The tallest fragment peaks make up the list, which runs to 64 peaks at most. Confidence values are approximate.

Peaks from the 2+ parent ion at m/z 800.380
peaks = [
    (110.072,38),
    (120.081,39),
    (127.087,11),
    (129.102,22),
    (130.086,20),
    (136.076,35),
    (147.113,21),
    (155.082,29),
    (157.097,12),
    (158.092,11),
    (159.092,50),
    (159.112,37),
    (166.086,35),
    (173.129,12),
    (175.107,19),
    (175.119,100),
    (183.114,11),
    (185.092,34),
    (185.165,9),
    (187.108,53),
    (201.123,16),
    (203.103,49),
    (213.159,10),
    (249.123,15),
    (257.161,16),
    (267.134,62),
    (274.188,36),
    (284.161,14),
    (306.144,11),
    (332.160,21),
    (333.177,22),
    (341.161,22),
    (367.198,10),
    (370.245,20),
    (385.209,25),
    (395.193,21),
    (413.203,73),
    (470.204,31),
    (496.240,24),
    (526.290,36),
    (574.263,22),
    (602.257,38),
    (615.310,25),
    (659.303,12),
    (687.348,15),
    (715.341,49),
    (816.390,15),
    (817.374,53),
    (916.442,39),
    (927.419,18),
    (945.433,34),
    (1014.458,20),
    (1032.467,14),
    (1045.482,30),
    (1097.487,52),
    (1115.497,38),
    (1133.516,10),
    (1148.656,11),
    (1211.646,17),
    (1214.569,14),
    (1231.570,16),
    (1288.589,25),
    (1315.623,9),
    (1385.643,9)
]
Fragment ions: {"y2": 267.134, "b2": 187.108, "b6": 715.341, "immonium F": 120.081, "immonium H": 110.072, "b10-H2O": 1115.497, "b5": 602.257, "a2": 159.112, "y1": 166.086, "immonium Y": 136.076, "b8": 945.433, "a5": 574.263, "b3-H2O": 332.160, "b9-H2O": 1014.458, "b8-H2O": 927.419, "y2-H2O": 249.123, "a6": 687.348, "b7": 816.390, "b9": 1032.467, "b11-H2O": 1214.569, "b10": 1133.516, "b12-H2O": 1315.623}
Peptide matches:
  SVYDHITESTVTTF [high]
Modifications: none
Molecular formula: C71H106N16O26
Bonds covered: 9 of 13
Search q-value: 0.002
Neutral mass: 1598.745 Da
Cleavage: one end was not made by the enzyme
Order not shown by the fragments: S1-V2, Y3-H5, V11-T12

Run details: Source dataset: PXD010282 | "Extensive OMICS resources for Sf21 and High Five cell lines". Species listed for the study: Spodoptera frugiperda and Trichoplusia ni. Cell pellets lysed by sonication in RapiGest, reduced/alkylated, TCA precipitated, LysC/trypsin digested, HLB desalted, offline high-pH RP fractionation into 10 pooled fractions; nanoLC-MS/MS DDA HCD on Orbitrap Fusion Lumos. Sample conditions: strain: Sf21; material: cells; extract: tryptic peptides, high pH reversed-phase prefractionated; method: MaxQuant Andromeda peak list, HCD FTMS. Enzymatic digestion was performed using trypsin. Where isotope peaks gave a fragment's charge, it was converted to its singly charged m/z.